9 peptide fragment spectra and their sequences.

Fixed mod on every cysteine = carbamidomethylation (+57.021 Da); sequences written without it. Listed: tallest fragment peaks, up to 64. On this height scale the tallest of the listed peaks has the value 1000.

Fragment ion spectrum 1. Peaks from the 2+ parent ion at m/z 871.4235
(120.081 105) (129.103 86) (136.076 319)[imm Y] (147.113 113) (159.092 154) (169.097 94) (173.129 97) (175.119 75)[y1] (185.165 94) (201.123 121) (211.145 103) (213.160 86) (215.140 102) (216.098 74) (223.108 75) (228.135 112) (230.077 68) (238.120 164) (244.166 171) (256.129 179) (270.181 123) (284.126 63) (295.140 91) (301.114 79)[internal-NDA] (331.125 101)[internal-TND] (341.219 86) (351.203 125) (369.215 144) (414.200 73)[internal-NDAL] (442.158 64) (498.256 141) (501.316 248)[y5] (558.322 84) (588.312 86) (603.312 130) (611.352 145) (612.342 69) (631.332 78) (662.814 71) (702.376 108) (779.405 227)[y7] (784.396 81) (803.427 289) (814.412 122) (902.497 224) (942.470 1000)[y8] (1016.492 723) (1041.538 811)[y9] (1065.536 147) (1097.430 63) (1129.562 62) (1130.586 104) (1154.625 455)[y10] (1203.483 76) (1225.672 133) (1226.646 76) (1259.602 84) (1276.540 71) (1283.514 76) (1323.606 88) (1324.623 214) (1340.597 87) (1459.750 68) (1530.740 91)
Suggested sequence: GETNDALVYYDAAIAR
Probability correct: 90%
Alternatives: none found
Theoretical neutral mass: 1740.8319 Da
Share of listed intensity explained: 34%
Protein: Tetratricopeptide repeat and J domain-containing co-chaperone DNJ1 (SMACR_08314, A0A8S8ZQ28)
Order not shown by the fragments: G1-A6, Y10-D11, A12-A15

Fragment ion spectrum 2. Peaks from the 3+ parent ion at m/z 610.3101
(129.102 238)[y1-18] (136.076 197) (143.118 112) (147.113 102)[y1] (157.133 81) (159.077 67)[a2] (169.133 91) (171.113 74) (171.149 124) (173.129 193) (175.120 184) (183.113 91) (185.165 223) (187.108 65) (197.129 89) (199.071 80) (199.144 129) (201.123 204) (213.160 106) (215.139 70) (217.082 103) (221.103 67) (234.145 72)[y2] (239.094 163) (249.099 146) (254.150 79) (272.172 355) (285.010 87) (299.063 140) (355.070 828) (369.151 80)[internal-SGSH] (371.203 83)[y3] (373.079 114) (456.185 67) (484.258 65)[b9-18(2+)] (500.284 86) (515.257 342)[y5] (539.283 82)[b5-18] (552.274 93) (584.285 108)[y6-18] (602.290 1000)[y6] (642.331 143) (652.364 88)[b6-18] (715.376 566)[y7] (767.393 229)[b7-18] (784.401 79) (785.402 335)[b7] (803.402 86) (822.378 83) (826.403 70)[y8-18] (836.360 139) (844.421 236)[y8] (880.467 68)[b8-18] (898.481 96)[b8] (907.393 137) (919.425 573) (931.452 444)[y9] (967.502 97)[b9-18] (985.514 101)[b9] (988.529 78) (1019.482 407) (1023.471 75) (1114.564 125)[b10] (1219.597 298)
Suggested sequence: EGLKELDLSELSGSHSK
Probability correct: 90%
Alternatives: none found
Theoretical neutral mass: 1827.9214 Da
Share of listed intensity explained: 42%
Protein: Transport protein USO1 (SMACR_09359, A0A8S8ZFR5)
Order not shown by the fragments: E1-D7, G13-S14

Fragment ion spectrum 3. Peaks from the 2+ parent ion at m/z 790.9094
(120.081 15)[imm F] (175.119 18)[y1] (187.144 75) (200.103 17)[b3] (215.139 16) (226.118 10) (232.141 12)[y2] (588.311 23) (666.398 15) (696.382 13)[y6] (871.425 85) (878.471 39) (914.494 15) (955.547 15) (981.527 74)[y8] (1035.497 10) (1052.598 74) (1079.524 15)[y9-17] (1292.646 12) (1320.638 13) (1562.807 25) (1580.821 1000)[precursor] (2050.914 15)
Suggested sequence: GAAATIDREFGFIGR
Probability correct: 90%
Alternatives: none found
Theoretical neutral mass: 1579.8107 Da
Share of listed intensity explained: 72%
Protein: Fatty acid desaturase domain-containing protein (SMACR_03650, A0A8S8ZWD9)
Order not shown by the fragments: G1-A3, A4-D7, R8-E9, F10-I13

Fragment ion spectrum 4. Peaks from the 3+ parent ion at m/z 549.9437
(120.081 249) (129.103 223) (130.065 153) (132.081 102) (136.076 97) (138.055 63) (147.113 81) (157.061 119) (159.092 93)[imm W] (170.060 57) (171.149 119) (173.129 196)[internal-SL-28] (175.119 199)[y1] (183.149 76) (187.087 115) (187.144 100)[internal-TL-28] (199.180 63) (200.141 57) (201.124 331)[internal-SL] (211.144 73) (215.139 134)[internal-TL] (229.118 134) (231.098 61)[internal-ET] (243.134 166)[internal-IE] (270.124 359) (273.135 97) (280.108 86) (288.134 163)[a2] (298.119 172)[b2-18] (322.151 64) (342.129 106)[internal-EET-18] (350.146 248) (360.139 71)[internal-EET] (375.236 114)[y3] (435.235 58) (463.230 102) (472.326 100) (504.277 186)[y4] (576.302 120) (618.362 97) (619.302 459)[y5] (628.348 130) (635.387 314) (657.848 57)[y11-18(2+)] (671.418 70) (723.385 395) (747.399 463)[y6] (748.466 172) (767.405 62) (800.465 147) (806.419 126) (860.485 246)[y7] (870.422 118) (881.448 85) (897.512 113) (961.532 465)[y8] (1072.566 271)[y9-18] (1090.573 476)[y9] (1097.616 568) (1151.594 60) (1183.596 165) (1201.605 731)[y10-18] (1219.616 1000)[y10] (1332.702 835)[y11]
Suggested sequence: EWIEETLKDESLR
Probability correct: 99%
Alternatives: none found
Theoretical neutral mass: 1646.8152 Da
Share of listed intensity explained: 56%
Protein: leucine--tRNA ligase (SMACR_08166, A0A8S8ZKG9)
Order not shown by the fragments: E1-W2, S11-L12

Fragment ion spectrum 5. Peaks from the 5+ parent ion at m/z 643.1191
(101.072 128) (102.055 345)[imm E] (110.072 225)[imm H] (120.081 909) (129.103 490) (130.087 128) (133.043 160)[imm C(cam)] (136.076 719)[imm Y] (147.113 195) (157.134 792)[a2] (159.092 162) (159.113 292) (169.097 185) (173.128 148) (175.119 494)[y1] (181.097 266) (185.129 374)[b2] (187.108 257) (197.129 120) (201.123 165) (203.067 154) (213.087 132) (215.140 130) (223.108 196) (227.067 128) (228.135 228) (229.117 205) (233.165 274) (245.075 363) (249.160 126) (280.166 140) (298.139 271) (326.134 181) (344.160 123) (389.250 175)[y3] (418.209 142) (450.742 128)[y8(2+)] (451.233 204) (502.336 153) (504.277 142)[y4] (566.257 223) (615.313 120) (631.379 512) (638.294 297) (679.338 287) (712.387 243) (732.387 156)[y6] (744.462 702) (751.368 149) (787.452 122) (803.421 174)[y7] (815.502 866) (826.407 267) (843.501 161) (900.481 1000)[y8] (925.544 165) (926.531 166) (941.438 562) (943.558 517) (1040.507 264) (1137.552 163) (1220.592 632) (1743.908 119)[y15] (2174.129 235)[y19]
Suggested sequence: AIVSDACASYSTLEHLNHDVKPALDDLTR
Probability correct: 90%
Alternatives: none found
Theoretical neutral mass: 3210.5615 Da
Share of listed intensity explained: 29%
Protein: Endoplasmic oxidoreductin-1 (SMACR_04971, A0A8S8ZFU4)
Order not shown by the fragments: A1-I2, V3-Y10, S11-E14, H15-K21, L24-D25, L27-T28

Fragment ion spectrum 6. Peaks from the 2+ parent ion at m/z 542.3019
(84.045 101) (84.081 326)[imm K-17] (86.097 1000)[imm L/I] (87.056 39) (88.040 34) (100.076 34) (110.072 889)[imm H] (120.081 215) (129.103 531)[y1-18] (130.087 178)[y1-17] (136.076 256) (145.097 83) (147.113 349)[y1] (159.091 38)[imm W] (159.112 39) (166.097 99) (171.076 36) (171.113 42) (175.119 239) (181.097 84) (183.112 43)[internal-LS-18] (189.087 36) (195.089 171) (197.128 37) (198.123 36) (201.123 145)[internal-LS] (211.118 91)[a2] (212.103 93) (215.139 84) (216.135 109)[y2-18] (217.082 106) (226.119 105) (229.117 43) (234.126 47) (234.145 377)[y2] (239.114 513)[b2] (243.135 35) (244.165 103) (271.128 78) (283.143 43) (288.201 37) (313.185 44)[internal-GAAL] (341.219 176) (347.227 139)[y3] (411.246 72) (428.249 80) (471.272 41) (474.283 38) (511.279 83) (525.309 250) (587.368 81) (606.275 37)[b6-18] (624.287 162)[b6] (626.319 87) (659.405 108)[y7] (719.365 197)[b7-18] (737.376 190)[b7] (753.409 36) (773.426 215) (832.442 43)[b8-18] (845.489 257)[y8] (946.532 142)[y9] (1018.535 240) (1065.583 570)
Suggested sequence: HTWGAALLSK
Probability correct: 99%
Alternatives: none found
Theoretical neutral mass: 1082.5873 Da
Share of listed intensity explained: 58%
Protein: Calcofluor white hypersensitive protein (SMACR_08550, A0A8S9A4L3)
Order not shown by the fragments: G4-A6

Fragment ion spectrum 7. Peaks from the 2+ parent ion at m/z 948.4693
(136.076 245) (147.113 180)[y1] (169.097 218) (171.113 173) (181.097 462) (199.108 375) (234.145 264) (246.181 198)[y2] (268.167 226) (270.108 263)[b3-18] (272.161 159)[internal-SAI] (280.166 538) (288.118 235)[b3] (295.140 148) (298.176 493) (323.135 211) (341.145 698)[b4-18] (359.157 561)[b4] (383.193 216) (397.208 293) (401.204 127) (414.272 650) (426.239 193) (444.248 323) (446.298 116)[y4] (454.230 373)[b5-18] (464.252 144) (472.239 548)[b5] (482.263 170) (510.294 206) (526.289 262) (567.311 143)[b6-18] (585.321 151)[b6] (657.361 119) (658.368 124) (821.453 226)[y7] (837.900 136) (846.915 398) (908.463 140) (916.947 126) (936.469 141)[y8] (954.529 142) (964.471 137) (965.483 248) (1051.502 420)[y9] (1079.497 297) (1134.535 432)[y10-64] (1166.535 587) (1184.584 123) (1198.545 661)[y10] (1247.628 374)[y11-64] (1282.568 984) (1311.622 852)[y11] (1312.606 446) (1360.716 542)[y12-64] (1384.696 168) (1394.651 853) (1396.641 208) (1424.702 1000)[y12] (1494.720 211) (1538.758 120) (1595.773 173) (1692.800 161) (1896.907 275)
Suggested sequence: EASAIILM[Oxidation]DDNFNSIVK
Probability correct: 90%
Alternatives: none found
Theoretical neutral mass: 1894.9346 Da
Share of listed intensity explained: 41%
Protein: Calcium-transporting ATPase (SMACR_03383, A0A8S8ZPZ8)
Order not shown by the fragments: E1-S3, N11-N13, S14-I15

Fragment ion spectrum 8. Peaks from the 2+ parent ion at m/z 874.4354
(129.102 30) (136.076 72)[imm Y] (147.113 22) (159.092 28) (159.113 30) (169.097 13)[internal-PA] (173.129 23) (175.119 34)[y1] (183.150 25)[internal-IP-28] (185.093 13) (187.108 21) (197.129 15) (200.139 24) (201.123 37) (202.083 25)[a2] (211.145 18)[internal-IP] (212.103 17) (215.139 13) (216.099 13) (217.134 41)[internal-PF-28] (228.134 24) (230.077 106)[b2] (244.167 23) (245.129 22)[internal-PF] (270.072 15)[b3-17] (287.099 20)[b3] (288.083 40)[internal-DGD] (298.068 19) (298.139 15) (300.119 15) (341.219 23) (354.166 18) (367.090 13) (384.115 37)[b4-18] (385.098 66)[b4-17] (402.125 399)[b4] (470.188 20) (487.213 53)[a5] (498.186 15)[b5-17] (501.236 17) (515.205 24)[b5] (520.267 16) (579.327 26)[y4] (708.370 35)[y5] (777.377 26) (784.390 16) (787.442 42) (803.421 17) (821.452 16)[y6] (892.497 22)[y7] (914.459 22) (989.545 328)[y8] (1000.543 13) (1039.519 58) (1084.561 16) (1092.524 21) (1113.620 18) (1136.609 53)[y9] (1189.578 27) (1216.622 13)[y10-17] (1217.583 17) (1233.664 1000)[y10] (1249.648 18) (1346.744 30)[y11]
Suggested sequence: NDGDIPFPAIEQYLR
Probability correct: 99%
Alternatives: none found
Theoretical neutral mass: 1746.8577 Da
Share of listed intensity explained: 76%
Protein: Synaptobrevin homolog YKT6 (SMACR_01930, A0A8S8ZGL1)
Order not shown by the fragments: N1-D2, Q12-L14

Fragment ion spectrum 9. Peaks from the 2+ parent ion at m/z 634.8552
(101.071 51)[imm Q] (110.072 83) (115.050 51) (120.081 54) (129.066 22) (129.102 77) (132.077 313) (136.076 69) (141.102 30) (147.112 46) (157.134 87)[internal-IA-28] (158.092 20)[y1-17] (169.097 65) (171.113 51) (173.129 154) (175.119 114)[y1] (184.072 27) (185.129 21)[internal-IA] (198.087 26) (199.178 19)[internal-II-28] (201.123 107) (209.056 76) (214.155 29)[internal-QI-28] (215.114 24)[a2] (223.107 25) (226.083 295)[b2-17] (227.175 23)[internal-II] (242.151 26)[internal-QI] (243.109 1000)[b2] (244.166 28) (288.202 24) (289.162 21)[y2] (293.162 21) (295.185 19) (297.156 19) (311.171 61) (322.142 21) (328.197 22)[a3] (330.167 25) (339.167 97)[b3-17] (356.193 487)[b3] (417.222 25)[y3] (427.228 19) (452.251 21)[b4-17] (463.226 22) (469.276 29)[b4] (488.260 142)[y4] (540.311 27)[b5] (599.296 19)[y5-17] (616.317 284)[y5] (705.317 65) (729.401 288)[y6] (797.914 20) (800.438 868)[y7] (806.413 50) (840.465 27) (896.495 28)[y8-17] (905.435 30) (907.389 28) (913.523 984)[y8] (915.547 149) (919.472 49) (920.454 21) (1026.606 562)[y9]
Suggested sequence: NQIIAIQAQNR
Probability correct: 99%
Alternatives: none found
Theoretical neutral mass: 1267.6997 Da
Share of listed intensity explained: 74%
Protein: Uncharacterized protein (SMACR_01267, A0A8S9A063)
Order not shown by the fragments: N1-Q2

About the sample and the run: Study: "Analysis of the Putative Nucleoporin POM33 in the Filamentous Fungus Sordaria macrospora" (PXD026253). Material from Sordaria macrospora was analysed. Enzymatic digestion was performed using trypsin. The spectra were recorded on Q Exactive HF. Multiply charged fragments may be listed at their singly charged m/z, since the data were charge-deconvoluted.